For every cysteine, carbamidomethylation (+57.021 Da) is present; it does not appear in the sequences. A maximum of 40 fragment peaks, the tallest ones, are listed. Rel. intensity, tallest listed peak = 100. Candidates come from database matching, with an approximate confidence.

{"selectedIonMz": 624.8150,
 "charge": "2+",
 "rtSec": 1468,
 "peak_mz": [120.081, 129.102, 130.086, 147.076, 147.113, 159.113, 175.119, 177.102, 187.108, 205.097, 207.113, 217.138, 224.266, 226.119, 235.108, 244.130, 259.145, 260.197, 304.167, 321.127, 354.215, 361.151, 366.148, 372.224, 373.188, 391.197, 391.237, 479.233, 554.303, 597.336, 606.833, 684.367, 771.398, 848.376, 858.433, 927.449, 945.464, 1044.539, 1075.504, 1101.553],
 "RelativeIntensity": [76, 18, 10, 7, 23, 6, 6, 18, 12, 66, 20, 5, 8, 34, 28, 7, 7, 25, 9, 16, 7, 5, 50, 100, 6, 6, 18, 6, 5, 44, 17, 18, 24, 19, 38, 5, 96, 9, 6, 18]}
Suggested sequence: FGVSSSSPQPQK
Assignment confidence: firm, 99%
Also possible: none
Mods: none
Calculated mass: 1247.6146 Da
Intensity explained: 72%
Observed mass: 1247.615 Da
Residues whose order the peaks leave open: P8-Q9, P10-Q11
Peak identities: 147.113 [y1+] | 372.224 [y3+] | 597.336 [y5+] | 684.367 [y6+] | 771.398 [y7+] | 858.433 [y8+] | 945.464 [y9+] | 1044.539 [y10+] | 1101.553 [y11+] | 205.097 [b2+] | 304.167 [b3+] | 391.197 [b4+] | 129.102 [y1-H2O+] | 130.086 [y1-NH3+] | 354.215 [y3-H2O+] | 927.449 [y9-H2O+] | 373.188 [b4-H2O+] | 177.102 [a2+] | 159.113 [int(VS-CO)] | 187.108 [int(VS)] | 226.119 [int(PQ)] | 244.130 [int(GVS)] | 120.081 [immonium F]

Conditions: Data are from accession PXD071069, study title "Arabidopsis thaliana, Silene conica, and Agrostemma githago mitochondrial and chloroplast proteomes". Sample details: organism: Arabidopsis thaliana; strain: Col-0; material: purified chloroplasts from rosette leaves; time: about 9 weeks after sowing; medium: potting mix, short day (10 h light); extract: PreOmics iST lysis, S-trap tryptic digest. Protease used: trypsin. The fragmentation method was HCD, and the measurements were made on Q Exactive HF.